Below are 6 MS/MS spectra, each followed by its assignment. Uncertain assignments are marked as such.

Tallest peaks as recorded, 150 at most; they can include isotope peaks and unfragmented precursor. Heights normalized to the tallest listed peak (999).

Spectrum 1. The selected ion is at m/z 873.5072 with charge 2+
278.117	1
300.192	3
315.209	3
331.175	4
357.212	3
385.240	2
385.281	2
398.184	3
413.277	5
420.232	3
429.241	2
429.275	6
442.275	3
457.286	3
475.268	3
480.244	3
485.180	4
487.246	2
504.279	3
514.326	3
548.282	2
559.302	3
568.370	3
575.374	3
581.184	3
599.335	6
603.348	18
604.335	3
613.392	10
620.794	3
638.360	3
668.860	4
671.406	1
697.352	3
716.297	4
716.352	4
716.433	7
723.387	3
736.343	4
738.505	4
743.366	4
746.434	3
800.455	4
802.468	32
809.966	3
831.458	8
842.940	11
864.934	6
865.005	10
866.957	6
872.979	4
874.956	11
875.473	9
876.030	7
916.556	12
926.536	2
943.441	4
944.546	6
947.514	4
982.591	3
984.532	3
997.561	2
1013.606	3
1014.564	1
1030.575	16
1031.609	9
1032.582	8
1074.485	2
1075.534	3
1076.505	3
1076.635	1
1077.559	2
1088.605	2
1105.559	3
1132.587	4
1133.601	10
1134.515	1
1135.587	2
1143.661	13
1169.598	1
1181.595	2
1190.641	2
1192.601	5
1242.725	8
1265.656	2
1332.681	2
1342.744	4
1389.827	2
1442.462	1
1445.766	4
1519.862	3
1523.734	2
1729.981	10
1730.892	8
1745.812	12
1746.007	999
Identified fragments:
ion	m/z
y7	802.468
y9	1030.575
y10	1143.661
y11	1242.725
b3	357.212
b4	504.279
b5	603.348
b6	716.433
b7	831.458
b8	944.546
b11	1342.744
b14^2	800.455
b4-17	487.246
b8-18	926.536
a8	916.556
p-17^2	865.005
p	1746.007
Proposed peptide: KVEFVLDLPK[Lactyl]TVTGK, probability 20%; else KVEFVLDLPKTVTGK[Lactyl], probability 20%; else other, probability 60%
The peaks do not settle the modification site.

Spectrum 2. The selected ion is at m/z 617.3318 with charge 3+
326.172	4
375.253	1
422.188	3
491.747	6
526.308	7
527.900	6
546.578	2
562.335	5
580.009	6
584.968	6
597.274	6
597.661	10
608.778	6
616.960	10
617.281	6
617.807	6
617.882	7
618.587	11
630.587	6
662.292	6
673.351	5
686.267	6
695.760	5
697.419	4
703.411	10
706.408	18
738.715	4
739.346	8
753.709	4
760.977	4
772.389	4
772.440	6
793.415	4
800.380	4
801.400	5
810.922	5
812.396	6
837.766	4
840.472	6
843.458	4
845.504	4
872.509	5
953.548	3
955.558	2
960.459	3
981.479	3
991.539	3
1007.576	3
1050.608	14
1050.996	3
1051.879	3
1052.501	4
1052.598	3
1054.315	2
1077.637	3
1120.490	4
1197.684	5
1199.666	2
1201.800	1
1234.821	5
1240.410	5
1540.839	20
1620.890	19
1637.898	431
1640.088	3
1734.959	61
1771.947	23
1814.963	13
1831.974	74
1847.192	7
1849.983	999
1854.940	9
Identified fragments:
ion	m/z
y6	703.411
y7	840.472
y8	953.548
y9	1050.608
y10	1197.684
y11^2	706.408
y12	1540.839
y13	1637.898
y14	1734.959
b6	800.380
y13-17	1620.890
a6	772.389
p	1849.983
internal PLHTI	562.335
Proposed peptide: DPPEK[hydroxyisobutyryl]FPLHTINTVR, probability 40%; else other, probability 60%

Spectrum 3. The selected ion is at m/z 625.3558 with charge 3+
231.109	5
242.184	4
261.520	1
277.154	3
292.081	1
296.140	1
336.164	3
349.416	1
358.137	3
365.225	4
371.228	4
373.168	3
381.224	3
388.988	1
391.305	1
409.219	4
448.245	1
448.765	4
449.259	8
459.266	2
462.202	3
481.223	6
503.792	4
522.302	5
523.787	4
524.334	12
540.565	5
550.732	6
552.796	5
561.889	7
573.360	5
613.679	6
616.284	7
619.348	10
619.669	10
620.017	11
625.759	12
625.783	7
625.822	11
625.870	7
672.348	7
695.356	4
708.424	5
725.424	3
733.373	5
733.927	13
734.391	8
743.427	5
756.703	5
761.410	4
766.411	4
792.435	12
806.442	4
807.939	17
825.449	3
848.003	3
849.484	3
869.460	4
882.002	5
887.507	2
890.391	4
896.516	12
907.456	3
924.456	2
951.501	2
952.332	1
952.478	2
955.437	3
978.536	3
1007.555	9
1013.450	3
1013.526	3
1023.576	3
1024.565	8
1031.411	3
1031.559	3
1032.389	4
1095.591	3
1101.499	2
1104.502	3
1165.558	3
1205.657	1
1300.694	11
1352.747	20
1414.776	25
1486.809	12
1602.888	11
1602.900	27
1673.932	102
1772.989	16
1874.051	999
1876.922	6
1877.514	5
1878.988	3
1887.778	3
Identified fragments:
ion	m/z
y5	573.360
y7	896.516
y7^2	448.765
y8	1024.565
y11	1352.747
y13	1602.900
y14	1673.932
y15	1772.989
b4	409.219
b5	522.302
b9	978.536
b12	1414.776
b14^2	807.939
y2-18	242.184
y3-18	371.228
y8-17	1007.555
y8-18^2	503.792
b7-17	734.391
a4	381.224
p-18^3	619.348
p-17^3	619.669
p	1874.051
Proposed peptide: TVAHIQTVQHK[Carboxymethyl]LAELK, probability 35%; else other, probability 65%

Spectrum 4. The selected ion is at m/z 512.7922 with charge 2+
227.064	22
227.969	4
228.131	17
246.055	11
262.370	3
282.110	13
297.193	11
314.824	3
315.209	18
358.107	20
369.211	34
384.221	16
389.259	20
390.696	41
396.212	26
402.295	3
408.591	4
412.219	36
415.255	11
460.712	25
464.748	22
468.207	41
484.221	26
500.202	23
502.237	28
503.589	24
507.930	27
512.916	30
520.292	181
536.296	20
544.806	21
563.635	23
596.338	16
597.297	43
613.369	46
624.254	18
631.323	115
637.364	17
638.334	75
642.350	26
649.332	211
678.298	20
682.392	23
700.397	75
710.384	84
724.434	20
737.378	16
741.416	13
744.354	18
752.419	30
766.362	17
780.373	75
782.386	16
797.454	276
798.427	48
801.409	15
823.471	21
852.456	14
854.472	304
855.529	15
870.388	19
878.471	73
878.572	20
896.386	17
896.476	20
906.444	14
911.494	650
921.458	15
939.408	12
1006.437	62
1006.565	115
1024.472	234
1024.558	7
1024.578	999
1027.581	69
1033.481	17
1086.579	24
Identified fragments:
ion	m/z
y6	613.369
y7	700.397
y8	797.454
y9	854.472
y10	911.494
b3	228.131
b5	412.219
b7	597.297
b8	710.384
b10	878.471
y3-18	297.193
y6-17	596.338
y7-18	682.392
a5	384.221
p	1024.578
Proposed peptide: IGGPSGQLPAK, probability 99%
Monoisotopic mass: 1023.5713 Da | Precursor error: -1.4 ppm | Source protein: Basement membrane-specific heparan sulfate proteoglycan core protein (Hspg2, Q05793) | Peptide ends: one end was not made by the enzyme | Stretches of unproven order: G6-Q7, P9-A10

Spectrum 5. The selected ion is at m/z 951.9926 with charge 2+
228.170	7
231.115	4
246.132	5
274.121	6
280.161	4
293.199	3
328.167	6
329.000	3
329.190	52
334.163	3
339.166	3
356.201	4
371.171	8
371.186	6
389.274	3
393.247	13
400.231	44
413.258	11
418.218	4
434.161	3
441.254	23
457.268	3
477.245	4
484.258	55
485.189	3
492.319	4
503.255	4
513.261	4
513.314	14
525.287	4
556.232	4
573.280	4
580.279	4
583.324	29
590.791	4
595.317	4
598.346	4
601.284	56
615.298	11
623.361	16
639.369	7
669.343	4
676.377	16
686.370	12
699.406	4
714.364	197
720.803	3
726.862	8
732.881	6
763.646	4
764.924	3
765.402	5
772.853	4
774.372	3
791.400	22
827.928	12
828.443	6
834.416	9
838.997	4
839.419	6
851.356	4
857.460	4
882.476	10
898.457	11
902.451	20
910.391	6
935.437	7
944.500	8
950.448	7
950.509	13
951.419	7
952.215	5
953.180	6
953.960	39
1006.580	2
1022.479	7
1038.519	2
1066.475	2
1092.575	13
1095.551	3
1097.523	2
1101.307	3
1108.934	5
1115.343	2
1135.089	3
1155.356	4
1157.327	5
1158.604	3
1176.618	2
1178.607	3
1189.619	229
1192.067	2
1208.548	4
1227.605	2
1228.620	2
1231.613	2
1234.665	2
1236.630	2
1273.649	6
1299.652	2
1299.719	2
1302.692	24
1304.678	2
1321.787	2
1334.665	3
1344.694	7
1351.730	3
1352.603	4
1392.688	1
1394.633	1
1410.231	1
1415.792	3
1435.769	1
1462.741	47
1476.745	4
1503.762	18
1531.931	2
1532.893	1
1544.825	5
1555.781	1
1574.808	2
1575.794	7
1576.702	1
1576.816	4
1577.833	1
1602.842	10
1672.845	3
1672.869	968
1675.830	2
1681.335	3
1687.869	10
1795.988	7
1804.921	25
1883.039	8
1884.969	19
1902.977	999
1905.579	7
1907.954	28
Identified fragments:
ion	m/z
y3	329.190
y4	400.231
y5	513.314
y6	676.377
y7	791.400
y9	1092.575
y10	1189.619
y10^2	595.317
y11	1302.692
y12	1462.741
y13	1575.794
y14	1672.869
y15^2	902.451
b2	231.115
b3	328.167
b4	441.254
b5	601.284
b6	714.364
b8	898.457
b10	1227.605
b12	1503.762
b13	1574.808
y7-17	774.372
b9-17	1095.551
b14-17^2	827.928
a4	413.258
a6	686.370
p	1902.977
internal IC[Carbamidomethyl]	274.121
internal PIC[Carbamidomethyl]L	484.258
Proposed peptide: VMPIC[Carbamidomethyl]LPSK[hydroxyisobutyryl]DYIAPGR, probability 90%
Monoisotopic mass: 1901.9743 Da | Precursor error: -1.9 ppm | Source protein: Haptoglobin (Hp, Q61646) | Stretches of unproven order: P14-R16

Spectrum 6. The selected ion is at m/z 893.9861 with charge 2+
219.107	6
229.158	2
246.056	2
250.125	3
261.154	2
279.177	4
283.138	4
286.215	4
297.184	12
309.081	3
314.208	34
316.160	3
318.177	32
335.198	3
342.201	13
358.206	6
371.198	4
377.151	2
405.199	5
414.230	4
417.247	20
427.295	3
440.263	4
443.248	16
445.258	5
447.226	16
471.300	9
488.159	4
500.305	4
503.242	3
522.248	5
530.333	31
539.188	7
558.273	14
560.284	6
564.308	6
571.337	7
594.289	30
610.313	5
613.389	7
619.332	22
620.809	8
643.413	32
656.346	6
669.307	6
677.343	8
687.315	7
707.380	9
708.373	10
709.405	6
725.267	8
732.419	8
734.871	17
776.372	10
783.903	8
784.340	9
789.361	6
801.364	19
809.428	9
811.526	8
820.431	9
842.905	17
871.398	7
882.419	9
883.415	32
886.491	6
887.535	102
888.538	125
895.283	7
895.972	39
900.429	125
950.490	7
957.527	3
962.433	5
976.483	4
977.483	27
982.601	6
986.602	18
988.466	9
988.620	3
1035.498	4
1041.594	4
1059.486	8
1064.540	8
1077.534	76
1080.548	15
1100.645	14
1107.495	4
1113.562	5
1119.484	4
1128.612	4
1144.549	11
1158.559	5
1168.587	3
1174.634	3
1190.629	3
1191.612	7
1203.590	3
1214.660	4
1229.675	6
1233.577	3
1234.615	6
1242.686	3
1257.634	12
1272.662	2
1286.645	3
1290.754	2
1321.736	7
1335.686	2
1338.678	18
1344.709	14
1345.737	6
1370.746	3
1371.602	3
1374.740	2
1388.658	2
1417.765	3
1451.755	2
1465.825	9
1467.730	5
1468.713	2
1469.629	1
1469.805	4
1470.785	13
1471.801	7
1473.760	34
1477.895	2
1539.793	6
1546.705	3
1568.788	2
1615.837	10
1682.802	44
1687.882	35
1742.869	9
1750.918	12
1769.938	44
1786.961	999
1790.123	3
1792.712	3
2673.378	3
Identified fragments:
ion	m/z
y2	261.154
y3	318.177
y4	417.247
y5	530.333
y6	643.413
y8	887.535
y9	986.602
y10	1100.645
y11	1229.675
y12	1344.709
y13	1473.760
y14	1687.882
b2	314.208
b3	443.248
b4	558.273
b5	687.315
b6	801.364
b7	900.429
b9	1144.549
b10	1257.634
b12	1469.805
b2-17	297.184
b5-18	669.307
b6-17	784.340
b7-18	882.419
b7-17	883.415
b10-17^2	620.809
b11-17^2	677.343
a2	286.215
p	1786.961
internal EDEN	488.159
Proposed peptide: VK[hydroxyisobutyryl]EDENVPFLLVGNK, probability 85%; else other, probability 15%
Monoisotopic mass: 1785.9513 Da | Precursor error: +3.6 ppm | Source protein: Ras-related protein Ral-A (Rala, P63321) | Stretches of unproven order: P8-F9, N14-K15

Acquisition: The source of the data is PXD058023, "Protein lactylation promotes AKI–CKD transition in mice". Sample origin: Mus musculus. Proteolytic enzyme: trypsin. Instrument used: timsTOF Pro. The peak lists were processed by MaxQuant, which moves fragments of known charge to their 1+ m/z.